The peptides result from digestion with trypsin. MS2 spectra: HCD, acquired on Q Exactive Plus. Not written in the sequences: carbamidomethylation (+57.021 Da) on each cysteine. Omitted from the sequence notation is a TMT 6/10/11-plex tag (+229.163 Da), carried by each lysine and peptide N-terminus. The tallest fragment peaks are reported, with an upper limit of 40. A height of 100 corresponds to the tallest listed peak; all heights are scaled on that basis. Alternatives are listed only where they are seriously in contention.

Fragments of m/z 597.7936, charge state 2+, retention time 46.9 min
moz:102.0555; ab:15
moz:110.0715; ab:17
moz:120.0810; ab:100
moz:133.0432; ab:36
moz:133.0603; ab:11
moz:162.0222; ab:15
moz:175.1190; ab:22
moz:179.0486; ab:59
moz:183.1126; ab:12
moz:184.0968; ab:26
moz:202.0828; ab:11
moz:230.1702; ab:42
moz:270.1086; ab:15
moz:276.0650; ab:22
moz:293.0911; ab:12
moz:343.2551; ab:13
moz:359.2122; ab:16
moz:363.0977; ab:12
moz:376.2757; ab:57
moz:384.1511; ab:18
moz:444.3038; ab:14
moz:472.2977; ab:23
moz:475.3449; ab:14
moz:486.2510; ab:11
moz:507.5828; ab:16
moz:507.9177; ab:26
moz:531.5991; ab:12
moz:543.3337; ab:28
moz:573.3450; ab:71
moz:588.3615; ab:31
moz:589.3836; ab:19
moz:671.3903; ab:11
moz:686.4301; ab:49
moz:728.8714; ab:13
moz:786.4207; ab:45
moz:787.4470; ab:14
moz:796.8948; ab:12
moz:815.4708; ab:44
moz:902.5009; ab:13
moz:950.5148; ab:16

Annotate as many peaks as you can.
  102.0555 imm. E
  133.0432 imm. C(cam)
  179.0486 y1
  230.1702 whole tag
  276.0650 y2-NH3
  293.0911 y2
  343.2551 b1
  363.0977 y3-NH3
  444.3038 b2
  573.3450 b3
  686.4301 b4
  815.4708 b5
  902.5009 b6

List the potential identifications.
LTELESNC
Probability correct: 90%

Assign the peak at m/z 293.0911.
The peak at m/z 293.0911 is the ion y2, which here means the last 2 residues (NC), charge 1+.

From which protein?
Sodium- and chloride-dependent GABA transporter 2 (Slc6a13, P31649), residues 595 to 602.